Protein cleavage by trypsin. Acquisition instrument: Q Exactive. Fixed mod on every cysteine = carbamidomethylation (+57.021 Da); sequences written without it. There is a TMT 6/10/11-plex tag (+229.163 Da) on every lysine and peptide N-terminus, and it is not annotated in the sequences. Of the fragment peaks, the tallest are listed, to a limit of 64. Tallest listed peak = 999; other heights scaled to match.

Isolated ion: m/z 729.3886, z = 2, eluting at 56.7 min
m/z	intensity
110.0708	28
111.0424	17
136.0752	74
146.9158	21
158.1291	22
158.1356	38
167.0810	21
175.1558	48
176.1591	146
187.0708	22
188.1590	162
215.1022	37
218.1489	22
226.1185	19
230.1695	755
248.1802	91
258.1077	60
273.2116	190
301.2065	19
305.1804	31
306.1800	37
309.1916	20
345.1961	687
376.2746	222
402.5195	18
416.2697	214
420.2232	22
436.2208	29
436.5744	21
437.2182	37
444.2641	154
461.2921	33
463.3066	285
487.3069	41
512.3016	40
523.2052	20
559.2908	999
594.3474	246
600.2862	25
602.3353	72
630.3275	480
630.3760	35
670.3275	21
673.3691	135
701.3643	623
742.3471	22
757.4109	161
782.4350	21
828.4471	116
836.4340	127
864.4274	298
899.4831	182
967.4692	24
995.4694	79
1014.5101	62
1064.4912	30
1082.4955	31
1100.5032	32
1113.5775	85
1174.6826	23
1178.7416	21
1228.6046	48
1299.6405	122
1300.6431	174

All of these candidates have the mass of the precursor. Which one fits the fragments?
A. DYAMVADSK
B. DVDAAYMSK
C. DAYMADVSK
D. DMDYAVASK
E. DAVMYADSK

Candidate B.

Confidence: almost certain
Labelled peaks: 376.27 -> y1, 463.31 -> y2, 594.35 -> y3, 757.41 -> y4, 828.45 -> y5, 899.48 -> y6, 1014.51 -> y7, 1113.58 -> y8, 345.20 -> b1, 444.26 -> b2, 559.29 -> b3, 630.33 -> b4, 701.36 -> b5, 864.43 -> b6, 995.47 -> b7, 1082.50 -> b8, 1064.49 -> b8-H2O, 416.27 -> a2, 602.34 -> a4, 673.37 -> a5, 836.43 -> a6, 967.47 -> a7, 187.07 -> internal DA, 215.10 -> internal VD, 258.11 -> internal DAA, 136.08 -> Y immonium, 230.17 -> cleaved tag